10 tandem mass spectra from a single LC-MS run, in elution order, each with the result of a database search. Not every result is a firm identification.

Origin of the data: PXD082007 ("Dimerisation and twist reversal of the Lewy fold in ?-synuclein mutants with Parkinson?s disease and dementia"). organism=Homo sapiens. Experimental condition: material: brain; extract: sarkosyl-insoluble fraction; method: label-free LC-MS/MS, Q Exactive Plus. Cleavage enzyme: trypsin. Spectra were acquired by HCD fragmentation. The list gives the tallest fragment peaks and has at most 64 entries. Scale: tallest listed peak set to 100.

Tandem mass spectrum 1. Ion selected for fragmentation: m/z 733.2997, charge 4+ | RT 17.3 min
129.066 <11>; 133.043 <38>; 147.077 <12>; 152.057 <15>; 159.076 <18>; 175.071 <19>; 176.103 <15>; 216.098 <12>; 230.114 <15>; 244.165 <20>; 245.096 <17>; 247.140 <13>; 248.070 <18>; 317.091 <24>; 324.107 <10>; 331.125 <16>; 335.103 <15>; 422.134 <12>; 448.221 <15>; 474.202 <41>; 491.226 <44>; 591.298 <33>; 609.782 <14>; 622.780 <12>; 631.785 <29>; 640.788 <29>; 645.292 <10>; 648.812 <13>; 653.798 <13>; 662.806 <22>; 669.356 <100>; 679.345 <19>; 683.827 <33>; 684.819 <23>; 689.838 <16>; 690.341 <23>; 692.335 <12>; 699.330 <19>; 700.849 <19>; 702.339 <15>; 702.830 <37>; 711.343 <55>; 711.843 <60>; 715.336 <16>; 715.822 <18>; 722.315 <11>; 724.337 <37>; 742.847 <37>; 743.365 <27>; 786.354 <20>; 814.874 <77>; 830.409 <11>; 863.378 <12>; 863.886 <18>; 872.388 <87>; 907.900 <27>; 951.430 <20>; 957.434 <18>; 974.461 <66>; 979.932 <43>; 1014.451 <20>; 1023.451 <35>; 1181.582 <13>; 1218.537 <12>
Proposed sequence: SSC(cam)SSC(cam)SQSGSADGSSTN(deam)GC(cam)NHERAPLK at M+1 0.60
Ions assigned: 1181.582: y10, 591.298: y10++, 648.812: y11++ +N(deam), 699.330: y12++ +T, 742.847: y13++ +S, 786.354: y14++ +S, 814.874: y15++ +G, 872.388: y16++ +D, 907.900: y17++ +A, 951.430: y18++ +S, 979.932: y19++ +G, 1023.451: y20++ +S, 175.071: b2 +SS, 335.103: b3 +C(cam), 422.134: b4 +S, 863.378: y16-H2O++, 863.886: y16-NH3++, 1014.451: y20-H2O++, 317.091: b3-H2O, 147.077: a2, 216.098: int(GSA), 331.125: int(GSAD), 133.043: imm C(cam)

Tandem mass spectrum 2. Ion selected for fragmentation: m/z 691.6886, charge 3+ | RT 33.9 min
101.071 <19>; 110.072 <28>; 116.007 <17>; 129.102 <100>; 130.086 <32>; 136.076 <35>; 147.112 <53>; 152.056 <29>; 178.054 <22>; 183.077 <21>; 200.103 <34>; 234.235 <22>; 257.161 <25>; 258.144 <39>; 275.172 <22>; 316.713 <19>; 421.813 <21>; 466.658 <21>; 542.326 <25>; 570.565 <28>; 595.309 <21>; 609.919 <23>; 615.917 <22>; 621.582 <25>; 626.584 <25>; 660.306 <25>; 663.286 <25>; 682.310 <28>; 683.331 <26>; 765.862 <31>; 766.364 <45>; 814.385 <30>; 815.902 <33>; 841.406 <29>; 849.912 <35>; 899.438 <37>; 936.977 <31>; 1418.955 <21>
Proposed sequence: AQNKENFRPASSAEPAVQK at M+1 0.90
Matched intensity: 57%
Protein: Junctophilin-3 (JPH3, Q8WXH2)
Order taken from the database: A1-Q2, N3-K4, E5-E14
Ions assigned: 147.112: y1 +K, 275.172: y2 +Q, 542.326: y5 +PAV, 815.902: y15++, 936.977: y17++ +NK, 200.103: b2 +AQ, 765.862: b14++, 814.385: b15++ +P, 849.912: b16++ +A, 899.438: b17++ +V, 129.102: y1-H2O, 130.086: y1-NH3, 257.161: y2-H2O, 258.144: y2-NH3, 183.077: b2-NH3, 841.406: b16-NH3++, 101.071: imm Q, 766.364: b14++ iso1

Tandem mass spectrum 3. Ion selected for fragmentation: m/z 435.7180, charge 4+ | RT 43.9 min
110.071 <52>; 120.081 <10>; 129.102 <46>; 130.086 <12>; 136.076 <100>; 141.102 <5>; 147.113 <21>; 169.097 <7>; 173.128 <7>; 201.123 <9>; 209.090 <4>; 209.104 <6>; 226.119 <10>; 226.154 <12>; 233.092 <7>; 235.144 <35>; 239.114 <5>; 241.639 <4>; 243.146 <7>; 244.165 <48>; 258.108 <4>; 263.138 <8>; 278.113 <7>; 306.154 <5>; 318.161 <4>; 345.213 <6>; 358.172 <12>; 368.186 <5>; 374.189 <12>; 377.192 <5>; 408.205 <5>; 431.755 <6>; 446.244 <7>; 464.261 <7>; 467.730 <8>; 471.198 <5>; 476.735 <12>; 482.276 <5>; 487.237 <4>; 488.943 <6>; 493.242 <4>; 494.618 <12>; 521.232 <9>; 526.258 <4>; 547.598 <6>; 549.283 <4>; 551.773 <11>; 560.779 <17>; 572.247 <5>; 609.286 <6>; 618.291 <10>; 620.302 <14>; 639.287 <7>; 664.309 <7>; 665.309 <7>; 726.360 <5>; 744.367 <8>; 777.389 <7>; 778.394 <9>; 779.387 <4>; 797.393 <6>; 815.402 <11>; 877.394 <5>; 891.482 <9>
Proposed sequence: VYNKDPAHAFN(deam)HTPK 0.98
Matched intensity: 80%
Protein: Sickle tail protein homolog (KIAA1217, Q5T5P2)
Order taken from the database: N3-K4, P6-A7, F10-N11
Ions assigned: 147.113: y1 +K, 244.165: y2 +P, 345.213: y3 +T, 482.276: y4 +H, 241.639: y4++, 744.367: y6 +FN(deam), 815.402: y7 +A, 408.205: y7++, 476.735: y8++ +H, 318.161: y8+++, 560.779: y10++ +PA, 374.189: y10+++, 618.291: y11++ +D, 493.242: y13+++ +NK, 547.598: y14+++ +Y, 263.138: b2 +VY, 620.302: b5 +NKD, 129.102: y1-H2O, 130.086: y1-NH3, 226.154: y2-H2O, 464.261: y4-H2O, 726.360: y6-H2O, 797.393: y7-H2O, 467.730: y8-H2O++, 551.773: y10-H2O++, 609.286: y11-H2O++, 235.144: a2, 141.102: int(PA-CO), 169.097: int(PA), 209.104: int(AH), 239.114: int(HT), 243.146: int(NK), 278.113: int(YN), 306.154: int(PAH), 358.172: int(NKD), 377.192: int(PAHA), 471.198: int(HAFN(deam)), 521.232: int(YNKD), 639.287: int(PAHAFN(deam)), 110.071: imm H, 120.081: imm F, 136.076: imm Y

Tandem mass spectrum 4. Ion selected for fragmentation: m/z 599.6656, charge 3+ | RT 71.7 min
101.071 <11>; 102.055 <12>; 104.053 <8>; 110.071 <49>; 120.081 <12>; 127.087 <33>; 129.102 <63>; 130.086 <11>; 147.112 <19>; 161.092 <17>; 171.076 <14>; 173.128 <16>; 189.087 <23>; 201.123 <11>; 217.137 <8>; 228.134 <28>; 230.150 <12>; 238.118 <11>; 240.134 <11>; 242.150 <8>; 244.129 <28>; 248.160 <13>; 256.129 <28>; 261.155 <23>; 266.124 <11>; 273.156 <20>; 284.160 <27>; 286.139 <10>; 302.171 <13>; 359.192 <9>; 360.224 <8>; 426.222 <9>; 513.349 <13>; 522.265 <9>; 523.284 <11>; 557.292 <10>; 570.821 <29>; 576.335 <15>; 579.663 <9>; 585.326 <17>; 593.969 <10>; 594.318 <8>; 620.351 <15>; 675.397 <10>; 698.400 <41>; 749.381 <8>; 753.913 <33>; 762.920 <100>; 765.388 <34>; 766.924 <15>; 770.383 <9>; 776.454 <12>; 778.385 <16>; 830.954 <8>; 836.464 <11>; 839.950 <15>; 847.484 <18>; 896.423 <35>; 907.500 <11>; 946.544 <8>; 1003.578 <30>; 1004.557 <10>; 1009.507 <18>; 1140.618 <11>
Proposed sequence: (carb)-TKEGVVHGVATVAEKTK 0.40; TK(carb)EGVVHGVATVAEKTK 0.30
Ions assigned (top candidate): 147.112: y1 +K, 248.160: y2 +T, 576.335: y5 +AEK, 675.397: y6 +V, 776.454: y7 +T, 847.484: y8 +A, 946.544: y9 +V, 1003.578: y10 +G, 1140.618: y11 +H, 570.821: y11++, 620.351: y12++ +V, 698.400: y14++ +GV, 762.920: y15++ +E, 273.156: b2 +(carb)-TK, 426.222: b8++, 129.102: y1-H2O, 130.086: y1-NH3, 230.150: y2-H2O, 753.913: y15-H2O++, 256.129: b2-NH3, 173.128: int(TV-CO), 201.123: int(TV), 228.134: int(GVA), 286.139: int(EGV), 359.192: int(EKT), 102.055: imm E, 110.071: imm H

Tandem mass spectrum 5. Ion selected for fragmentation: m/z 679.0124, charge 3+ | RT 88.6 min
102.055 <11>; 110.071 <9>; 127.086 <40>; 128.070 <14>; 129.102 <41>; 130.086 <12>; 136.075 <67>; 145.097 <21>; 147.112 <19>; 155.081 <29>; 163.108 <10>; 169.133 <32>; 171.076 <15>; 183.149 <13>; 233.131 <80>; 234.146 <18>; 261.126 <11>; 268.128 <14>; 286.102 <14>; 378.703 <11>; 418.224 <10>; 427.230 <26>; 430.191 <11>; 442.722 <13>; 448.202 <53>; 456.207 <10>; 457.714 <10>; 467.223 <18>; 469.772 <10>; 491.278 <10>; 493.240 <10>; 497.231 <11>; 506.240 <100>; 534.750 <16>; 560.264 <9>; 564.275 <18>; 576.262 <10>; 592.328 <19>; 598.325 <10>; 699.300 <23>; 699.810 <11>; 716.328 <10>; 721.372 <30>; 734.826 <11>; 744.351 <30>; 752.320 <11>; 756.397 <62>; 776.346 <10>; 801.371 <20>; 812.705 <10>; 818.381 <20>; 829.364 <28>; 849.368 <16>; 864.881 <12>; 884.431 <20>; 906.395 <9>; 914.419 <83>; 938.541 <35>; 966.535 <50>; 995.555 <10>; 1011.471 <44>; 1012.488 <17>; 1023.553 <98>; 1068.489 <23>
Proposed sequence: unassigned

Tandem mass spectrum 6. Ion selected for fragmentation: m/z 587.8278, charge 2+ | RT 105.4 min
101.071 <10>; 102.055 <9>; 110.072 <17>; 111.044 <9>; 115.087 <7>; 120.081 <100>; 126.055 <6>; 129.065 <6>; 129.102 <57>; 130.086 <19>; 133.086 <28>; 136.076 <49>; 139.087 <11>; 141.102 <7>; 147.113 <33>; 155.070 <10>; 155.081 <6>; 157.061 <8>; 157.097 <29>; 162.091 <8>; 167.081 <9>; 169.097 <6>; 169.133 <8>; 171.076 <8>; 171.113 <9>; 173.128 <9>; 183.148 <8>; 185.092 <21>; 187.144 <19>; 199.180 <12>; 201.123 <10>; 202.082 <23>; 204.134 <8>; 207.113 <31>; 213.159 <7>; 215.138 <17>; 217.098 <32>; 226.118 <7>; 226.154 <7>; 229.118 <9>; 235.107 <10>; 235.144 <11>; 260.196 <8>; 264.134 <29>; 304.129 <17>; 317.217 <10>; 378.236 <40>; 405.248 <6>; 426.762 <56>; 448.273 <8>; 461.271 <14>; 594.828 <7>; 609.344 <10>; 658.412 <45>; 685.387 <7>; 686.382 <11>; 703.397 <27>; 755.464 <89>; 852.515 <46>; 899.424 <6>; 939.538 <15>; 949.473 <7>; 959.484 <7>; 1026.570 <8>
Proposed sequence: FSSPPPLSITK at M+1 0.98
Matched intensity: 61%
Protein: Ras-specific guanine nucleotide-releasing factor 1 (RASGRF1, Q13972)
Order taken from the database: F1-S2, P6-L7, S8-T10
Ions assigned: 147.113: y1 +K, 448.273: y4 +SIT, 658.412: y6 +PL, 755.464: y7 +P, 378.236: y7++, 852.515: y8 +P, 426.762: y8++, 235.107: b2 +FS, 129.102: y1-H2O, 130.086: y1-NH3, 461.271: y9-H2O++, 217.098: b2-H2O, 304.129: b3-H2O, 207.113: a2, 157.097: int(SP-CO), 167.081: int(SP-H2O), 173.128: int(LS-CO), 185.092: int(SP), 187.144: int(IT-CO), 201.123: int(LS), 215.138: int(IT), 405.248: int(PPPL), 120.081: imm F

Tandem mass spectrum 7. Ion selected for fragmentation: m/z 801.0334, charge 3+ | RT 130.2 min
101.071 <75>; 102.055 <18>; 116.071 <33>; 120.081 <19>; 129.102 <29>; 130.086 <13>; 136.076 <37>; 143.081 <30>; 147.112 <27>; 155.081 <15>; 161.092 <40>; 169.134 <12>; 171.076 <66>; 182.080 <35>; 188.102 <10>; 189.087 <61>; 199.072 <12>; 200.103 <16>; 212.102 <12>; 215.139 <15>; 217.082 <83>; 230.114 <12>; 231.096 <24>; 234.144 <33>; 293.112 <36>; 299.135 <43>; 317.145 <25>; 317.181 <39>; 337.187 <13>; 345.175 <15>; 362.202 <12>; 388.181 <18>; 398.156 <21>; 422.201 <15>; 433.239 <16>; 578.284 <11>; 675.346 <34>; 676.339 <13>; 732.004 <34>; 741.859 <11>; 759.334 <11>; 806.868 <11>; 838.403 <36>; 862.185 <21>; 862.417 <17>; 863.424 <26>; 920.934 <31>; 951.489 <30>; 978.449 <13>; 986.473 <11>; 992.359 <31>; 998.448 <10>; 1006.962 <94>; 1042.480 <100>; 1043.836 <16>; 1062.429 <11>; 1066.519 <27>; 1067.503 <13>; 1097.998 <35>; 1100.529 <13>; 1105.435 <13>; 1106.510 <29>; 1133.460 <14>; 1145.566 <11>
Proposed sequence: STQAGDDLMRC(cam)VDLYNQAQSK at M+1 0.99
Matched intensity: 59%
Protein: Growth arrest-specific protein 7 (GAS7, O60861)
Order taken from the database: S1-T2, L8-V12, N16-Q17
Ions assigned: 147.112: y1 +K, 234.144: y2 +S, 362.202: y3 +Q, 433.239: y4 +A, 675.346: y6 +NQ, 838.403: y7 +Y, 951.489: y8 +L, 1066.519: y9 +D, 863.424: y14++, 920.934: y15++ +D, 978.449: y16++ +D, 1006.962: y17++ +G, 1042.480: y18++ +A, 1106.510: y19++ +Q, 189.087: b2 +ST, 317.145: b3 +Q, 388.181: b4 +A, 129.102: y1-H2O, 130.086: y1-NH3, 345.175: y3-NH3, 998.448: y17-NH3++, 1097.998: y19-NH3++, 171.076: b2-H2O, 299.135: b3-H2O, 161.092: a2, 200.103: int(QA), 212.102: int(TQ-H2O), 230.114: int(TQ), 101.071: imm Q, 136.076: imm Y

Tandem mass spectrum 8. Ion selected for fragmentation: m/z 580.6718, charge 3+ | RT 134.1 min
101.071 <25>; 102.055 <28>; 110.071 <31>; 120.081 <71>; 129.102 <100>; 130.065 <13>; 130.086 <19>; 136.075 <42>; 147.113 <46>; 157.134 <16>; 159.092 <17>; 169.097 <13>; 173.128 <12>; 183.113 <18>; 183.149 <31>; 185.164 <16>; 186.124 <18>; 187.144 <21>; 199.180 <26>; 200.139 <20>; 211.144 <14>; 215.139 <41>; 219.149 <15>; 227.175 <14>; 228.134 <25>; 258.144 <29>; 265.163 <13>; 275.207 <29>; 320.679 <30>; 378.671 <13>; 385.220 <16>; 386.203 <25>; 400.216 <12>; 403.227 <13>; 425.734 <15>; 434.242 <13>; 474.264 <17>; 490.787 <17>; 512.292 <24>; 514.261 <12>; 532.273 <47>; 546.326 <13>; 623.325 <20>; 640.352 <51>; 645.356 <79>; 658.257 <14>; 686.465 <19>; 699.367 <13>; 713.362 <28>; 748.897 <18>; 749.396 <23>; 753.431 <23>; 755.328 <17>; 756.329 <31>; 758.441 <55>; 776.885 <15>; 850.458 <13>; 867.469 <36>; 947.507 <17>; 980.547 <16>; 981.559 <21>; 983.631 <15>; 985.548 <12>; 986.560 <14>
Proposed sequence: QRNLQLNLLLEQQK at M+2 0.99
Matched intensity: 49%
Protein: A-kinase anchor protein 9 (AKAP9, Q99996)
Order taken from the database: Q1-L4
Ions assigned: 147.113: y1 +K, 403.227: y3 +QQ, 532.273: y4 +E, 645.356: y5 +L, 758.441: y6 +L, 985.548: y8 +NL, 512.292: b4, 640.352: b5 +Q, 320.679: b5++, 753.431: b6 +L, 867.469: b7 +N, 434.242: b7++, 980.547: b8 +L, 490.787: b8++, 129.102: y1-H2O, 130.086: y1-NH3, 258.144: y2-NH3, 385.220: y3-H2O, 386.203: y3-NH3, 514.261: y4-H2O, 623.325: b5-NH3, 850.458: b7-NH3, 425.734: b7-NH3++, 101.071: a1, 102.055: imm E, 986.560: y8 iso1

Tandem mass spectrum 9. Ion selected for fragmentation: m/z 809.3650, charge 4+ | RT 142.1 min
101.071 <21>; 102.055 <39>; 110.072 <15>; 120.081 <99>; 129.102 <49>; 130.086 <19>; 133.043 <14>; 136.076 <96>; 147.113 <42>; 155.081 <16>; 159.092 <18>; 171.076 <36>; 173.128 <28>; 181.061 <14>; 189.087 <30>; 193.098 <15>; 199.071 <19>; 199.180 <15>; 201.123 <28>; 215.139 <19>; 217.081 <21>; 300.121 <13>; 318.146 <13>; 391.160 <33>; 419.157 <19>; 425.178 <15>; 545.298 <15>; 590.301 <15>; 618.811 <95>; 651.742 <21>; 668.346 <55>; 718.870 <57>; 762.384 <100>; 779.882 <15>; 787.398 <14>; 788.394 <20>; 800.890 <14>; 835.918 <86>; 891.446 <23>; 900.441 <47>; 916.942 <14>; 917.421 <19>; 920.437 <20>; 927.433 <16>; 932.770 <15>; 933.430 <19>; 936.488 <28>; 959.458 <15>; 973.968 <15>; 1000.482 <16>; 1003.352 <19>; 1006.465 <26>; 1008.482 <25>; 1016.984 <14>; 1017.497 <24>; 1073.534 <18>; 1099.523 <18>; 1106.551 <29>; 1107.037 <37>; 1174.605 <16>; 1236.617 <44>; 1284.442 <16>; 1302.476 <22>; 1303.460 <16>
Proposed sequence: ESGYC(cam)TGHEPDSLEFSTVGGWVSTRASGMK at M+2 0.90
Matched intensity: 68%
Protein: Alkyldihydroxyacetonephosphate synthase, peroxisomal (AGPS, O00116)
Order taken from the database: E1-S2, G3-Y4, C5-E9, P10-L13, G20-W21, V22-M29
Ions assigned: 147.113: y1 +K, 936.488: y9, 590.301: y11++ +GW, 1236.617: y12 +G, 618.811: y12++, 668.346: y13++ +V, 718.870: y14++ +T, 762.384: y15++ +S, 835.918: y16++ +F, 900.441: y17++ +E, 1106.551: y21++, 932.770: y26+++, 217.081: b2 +ES, 129.102: y1-H2O, 130.086: y1-NH3, 318.146: y3-NH3, 891.446: y17-H2O++, 199.071: b2-H2O, 419.157: b4-H2O, 1003.352: b9-H2O, 1302.476: b12-H2O, 651.742: b12-H2O++, 102.055: a1, 189.087: a2, 173.128: int(SL-CO), 201.123: int(SL), 300.121: int(PDS), 425.178: int(TGHE), 110.072: imm H, 120.081: imm F, 133.043: imm C(cam), 136.076: imm Y, 159.092: imm W

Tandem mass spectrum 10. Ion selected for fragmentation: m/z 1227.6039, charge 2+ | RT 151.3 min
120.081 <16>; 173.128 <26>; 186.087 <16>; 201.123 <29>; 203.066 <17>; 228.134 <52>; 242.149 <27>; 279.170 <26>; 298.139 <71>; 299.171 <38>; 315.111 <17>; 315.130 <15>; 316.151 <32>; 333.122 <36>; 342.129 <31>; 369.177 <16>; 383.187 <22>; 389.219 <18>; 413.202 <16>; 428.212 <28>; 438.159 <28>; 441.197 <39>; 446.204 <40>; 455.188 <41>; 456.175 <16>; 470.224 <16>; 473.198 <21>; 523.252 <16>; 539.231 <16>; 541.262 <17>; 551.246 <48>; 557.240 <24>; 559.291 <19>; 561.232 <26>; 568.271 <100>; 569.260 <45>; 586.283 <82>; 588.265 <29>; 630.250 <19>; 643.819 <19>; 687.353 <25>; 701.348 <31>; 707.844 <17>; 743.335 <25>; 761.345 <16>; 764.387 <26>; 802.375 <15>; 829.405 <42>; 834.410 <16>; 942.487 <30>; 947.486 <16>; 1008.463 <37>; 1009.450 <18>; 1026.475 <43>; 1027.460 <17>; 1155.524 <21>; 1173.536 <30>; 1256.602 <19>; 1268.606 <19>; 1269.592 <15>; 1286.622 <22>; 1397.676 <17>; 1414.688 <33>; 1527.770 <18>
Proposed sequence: INAEGTPEDVFLQLC(cam)TAIDSIF at M+1 0.90
Matched intensity: 56%
Protein: Adenylate kinase isoenzyme 5 (AK5, Q9Y6K8)
Order taken from the database: I1-N2, G5-T6, P7-V10, C15-S20, I21-F22
Ions assigned: 279.170: y2 +IF, 228.134: b2 +IN, 299.171: b3 +A, 428.212: b4 +E, 586.283: b6 +GT, 1026.475: b10, 1173.536: b11 +F, 1286.622: b12 +L, 1414.688: b13 +Q, 1527.770: b14 +L, 568.271: b6-H2O, 569.260: b6-NH3, 1008.463: b10-H2O, 1009.450: b10-NH3, 1155.524: b11-H2O, 1268.606: b12-H2O, 1269.592: b12-NH3, 298.139: int(IDS-H2O), 315.111: int(C(cam)TA-H2O), 315.130: int(NAE), 316.151: int(IDS), 333.122: int(C(cam)TA), 342.129: int(PED), 389.219: int(FLQ), 441.197: int(PEDV), 446.204: int(LC(cam)TA), 588.265: int(PEDVF), 701.348: int(PEDVFL), 120.081: imm F